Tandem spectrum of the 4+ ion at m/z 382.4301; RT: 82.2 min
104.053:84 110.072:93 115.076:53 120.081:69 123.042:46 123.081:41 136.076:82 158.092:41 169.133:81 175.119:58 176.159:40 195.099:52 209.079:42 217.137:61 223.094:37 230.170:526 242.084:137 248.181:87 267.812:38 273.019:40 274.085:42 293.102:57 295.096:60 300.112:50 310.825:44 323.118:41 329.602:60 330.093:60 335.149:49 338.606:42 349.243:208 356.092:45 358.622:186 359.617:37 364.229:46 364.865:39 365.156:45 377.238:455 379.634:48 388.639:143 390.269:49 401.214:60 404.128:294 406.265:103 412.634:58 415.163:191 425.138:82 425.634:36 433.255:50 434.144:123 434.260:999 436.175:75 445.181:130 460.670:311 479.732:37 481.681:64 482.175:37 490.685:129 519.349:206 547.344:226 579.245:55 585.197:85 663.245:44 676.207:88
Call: (tmt)-FGLIMEAYC(cam)R with a calcium ion in place of two protons (+37.947 Da) (unlocalised), high, 90%
Ions assigned:
104.053 84 M immonium
110.072 93 ?
115.076 53 ?
120.081 69 F immonium
123.042 46 ?
123.081 41 ?
136.076 82 Y immonium
158.092 41 y1-NH3
169.133 81 ?
175.119 58 y1
176.159 40 ?
195.099 52 ?
209.079 42 ?
217.137 61 ?
223.094 37 ?
230.170 526 tag ion
242.084 137 ?
248.181 87 ?
267.812 38 ?
273.019 40 ?
274.085 42 ?
293.102 57 ?
295.096 60 ?
300.112 50 ?
310.825 44 ?
323.118 41 ?
329.602 60 ?
330.093 60 ?
335.149 49 y2
338.606 42 ?
349.243 208 a1
356.092 45 ?
358.622 186 ?
359.617 37 y5-H2O++
364.229 46 ?
364.865 39 ?
365.156 45 ?
377.238 455 b1
379.634 48 ?
388.639 143 ?
390.269 49 ?
401.214 60 ?
404.128 294 ?
406.265 103 a2
412.634 58 ?
415.163 191 ?
425.138 82 y6-H2O++
425.634 36 y6-NH3++
433.255 50 ?
434.144 123 y6++
434.260 999 b2
436.175 75 ?
445.181 130 ?
460.670 311 ?
479.732 37 ?
481.681 64 y7-H2O++
482.175 37 y7-NH3++
490.685 129 y7++
519.349 206 a3
547.344 226 b3
579.245 55 ?
585.197 85 ?
663.245 44 ?
676.207 88 ?

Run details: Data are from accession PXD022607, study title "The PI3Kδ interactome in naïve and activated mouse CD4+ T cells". Biological source: Mus musculus. Experimental condition: material: CD4+ T cell blasts; extract: streptavidin affinity purification; mixed: p110δ-AviTag vs control pull-down, unstimulated vs TCR-stimulated. Digestion enzyme: trypsin. The mass spectrometer used was Q Exactive Plus, with HCD as the fragmentation method.